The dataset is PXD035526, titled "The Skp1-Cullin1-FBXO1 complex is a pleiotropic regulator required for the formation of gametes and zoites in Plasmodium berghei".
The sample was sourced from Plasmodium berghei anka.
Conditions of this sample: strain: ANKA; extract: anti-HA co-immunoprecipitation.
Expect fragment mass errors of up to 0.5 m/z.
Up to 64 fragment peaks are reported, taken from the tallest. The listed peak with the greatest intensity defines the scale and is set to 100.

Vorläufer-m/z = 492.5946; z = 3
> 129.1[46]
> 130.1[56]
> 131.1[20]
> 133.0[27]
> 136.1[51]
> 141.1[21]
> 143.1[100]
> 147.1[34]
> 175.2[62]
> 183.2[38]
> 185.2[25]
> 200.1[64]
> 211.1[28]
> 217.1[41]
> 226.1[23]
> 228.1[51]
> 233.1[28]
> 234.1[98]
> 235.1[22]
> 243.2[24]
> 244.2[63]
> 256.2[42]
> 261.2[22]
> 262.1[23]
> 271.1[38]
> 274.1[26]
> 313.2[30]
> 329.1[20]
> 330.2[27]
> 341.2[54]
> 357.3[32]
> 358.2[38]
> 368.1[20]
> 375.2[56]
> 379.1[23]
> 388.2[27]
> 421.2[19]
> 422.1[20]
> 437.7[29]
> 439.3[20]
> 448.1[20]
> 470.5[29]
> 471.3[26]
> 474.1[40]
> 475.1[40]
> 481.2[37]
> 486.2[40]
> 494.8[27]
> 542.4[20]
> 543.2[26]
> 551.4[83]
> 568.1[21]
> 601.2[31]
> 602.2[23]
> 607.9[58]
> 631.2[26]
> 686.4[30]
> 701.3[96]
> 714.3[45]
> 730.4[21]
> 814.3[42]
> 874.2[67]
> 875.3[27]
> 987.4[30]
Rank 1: NFLNLC(cam)LDKNPK
Probability correct: 99%
Modified residues: carbamidomethylation on C6 | Molecular formula: C65H106N18O19S | Mass error: +1.2 ppm | Measured neutral mass: 1474.762 Da | Order taken from the database: N1-F2
Interpreted peaks:
> 129.1[46] unknown
> 130.1[56] unknown
> 131.1[20] unknown
> 133.0[27] unknown
> 136.1[51] unknown
> 141.1[21] unknown
> 143.1[100] unknown
> 147.1[34] y1
> 175.2[62] unknown
> 183.2[38] unknown
> 185.2[25] unknown
> 200.1[64] unknown
> 211.1[28] unknown
> 217.1[41] unknown
> 226.1[23] y2-H2O
> 228.1[51] unknown
> 233.1[28] unknown
> 234.1[98] a2
> 235.1[22] unknown
> 243.2[24] unknown
> 244.2[63] y2
> 256.2[42] unknown
> 261.2[22] unknown
> 262.1[23] b2
> 271.1[38] unknown
> 274.1[26] unknown
> 313.2[30] unknown
> 329.1[20] unknown
> 330.2[27] unknown
> 341.2[54] unknown
> 357.3[32] unknown
> 358.2[38] y3
> 368.1[20] y9 3+
> 375.2[56] b3
> 379.1[23] unknown
> 388.2[27] unknown
> 421.2[19] unknown
> 422.1[20] unknown
> 437.7[29] y7 2+
> 439.3[20] unknown
> 448.1[20] unknown
> 470.5[29] unknown
> 471.3[26] unknown
> 474.1[40] unknown
> 475.1[40] unknown
> 481.2[37] unknown
> 486.2[40] y4
> 494.8[27] y8 2+
> 542.4[20] y9-H2O 2+
> 543.2[26] unknown
> 551.4[83] y9 2+
> 568.1[21] unknown
> 601.2[31] y5
> 602.2[23] unknown
> 607.9[58] y10 2+
> 631.2[26] unknown
> 686.4[30] unknown
> 701.3[96] unknown
> 714.3[45] y6
> 730.4[21] unknown
> 814.3[42] unknown
> 874.2[67] unknown
> 875.3[27] unknown
> 987.4[30] y8